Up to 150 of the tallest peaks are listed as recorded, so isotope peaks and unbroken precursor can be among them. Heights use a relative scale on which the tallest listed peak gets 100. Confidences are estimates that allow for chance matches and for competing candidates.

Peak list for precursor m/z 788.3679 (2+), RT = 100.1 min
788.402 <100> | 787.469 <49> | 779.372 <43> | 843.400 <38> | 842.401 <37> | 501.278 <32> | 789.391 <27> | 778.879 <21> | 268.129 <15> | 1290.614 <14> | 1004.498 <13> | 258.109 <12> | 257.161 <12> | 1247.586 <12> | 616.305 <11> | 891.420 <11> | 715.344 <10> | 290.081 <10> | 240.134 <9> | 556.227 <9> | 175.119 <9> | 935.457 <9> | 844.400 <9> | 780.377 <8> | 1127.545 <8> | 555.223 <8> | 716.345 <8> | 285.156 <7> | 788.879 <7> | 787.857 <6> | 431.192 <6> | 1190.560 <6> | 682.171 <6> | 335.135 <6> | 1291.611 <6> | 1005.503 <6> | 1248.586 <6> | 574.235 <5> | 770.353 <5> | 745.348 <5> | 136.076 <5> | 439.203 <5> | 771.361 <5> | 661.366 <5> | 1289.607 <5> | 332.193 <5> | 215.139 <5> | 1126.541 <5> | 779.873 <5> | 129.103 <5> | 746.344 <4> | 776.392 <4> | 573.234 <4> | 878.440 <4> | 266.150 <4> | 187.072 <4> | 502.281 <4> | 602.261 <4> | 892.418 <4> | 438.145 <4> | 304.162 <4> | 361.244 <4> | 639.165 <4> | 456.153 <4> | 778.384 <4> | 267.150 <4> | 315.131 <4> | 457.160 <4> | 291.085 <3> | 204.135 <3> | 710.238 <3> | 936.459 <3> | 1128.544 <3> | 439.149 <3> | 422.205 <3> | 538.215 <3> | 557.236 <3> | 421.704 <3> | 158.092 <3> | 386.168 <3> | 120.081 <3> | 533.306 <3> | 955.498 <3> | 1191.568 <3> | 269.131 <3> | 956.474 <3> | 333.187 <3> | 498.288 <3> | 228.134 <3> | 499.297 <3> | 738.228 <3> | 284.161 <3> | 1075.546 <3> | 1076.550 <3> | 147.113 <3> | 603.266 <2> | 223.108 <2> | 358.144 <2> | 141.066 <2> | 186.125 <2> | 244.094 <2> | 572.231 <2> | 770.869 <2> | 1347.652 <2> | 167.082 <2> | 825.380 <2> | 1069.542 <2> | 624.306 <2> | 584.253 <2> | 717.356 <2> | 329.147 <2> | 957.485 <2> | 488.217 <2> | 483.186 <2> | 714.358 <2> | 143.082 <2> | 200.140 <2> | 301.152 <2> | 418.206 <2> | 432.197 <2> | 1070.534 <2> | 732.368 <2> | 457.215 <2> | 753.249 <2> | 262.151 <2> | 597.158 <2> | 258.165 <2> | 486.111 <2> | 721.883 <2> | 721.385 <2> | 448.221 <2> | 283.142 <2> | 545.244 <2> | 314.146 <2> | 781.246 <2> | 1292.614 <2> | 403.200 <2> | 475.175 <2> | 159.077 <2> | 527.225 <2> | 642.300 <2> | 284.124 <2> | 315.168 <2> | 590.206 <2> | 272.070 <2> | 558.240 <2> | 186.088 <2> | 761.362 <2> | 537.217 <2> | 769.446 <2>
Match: ADAAGN(deam)ALDDGAGTISR [confident, 99%]
Chemical formula: C62H102N20O28
Precursor mass error: +2.5 ppm
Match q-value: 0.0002
Precursor neutral mass: 1574.721 Da
Residues whose order the peaks leave open: A1-D2, G11-A12, G13-I15
Peaks accounted for: parent-18^2 779.372 | y10 1004.498 | b3 258.109 | y13 1247.586 | y9 891.420 | y1 175.119 | parent-18^2 M+2 780.377 | y12 1190.560 | y10 M+1 1005.503 | y13 M+1 1248.586 | y7 661.366 | parent-18^2 M+1 779.873 | y8 776.392 | b2 187.072 | y9 M+1 892.418 | internal DAAG 315.131 | y1-17 158.092 | b5 386.168 | y5 533.306 | y12 M+1 1191.568 | y11 1075.546 | y11 M+1 1076.550 | internal AGN(deam) 244.094 | b7 572.231 | y13^2 624.306 | b4 329.147 | b6-18 483.186 | a4 301.152 | y2 262.151 | a2 159.077 | internal GAG 186.088

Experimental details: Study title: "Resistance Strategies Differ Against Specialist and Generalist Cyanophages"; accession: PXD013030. Experimental condition: organism: Synechococcus; treatment: cyanophage infection. Proteins were proteolysed with trypsin. MS/MS on Q Exactive, fragmentation by HCD.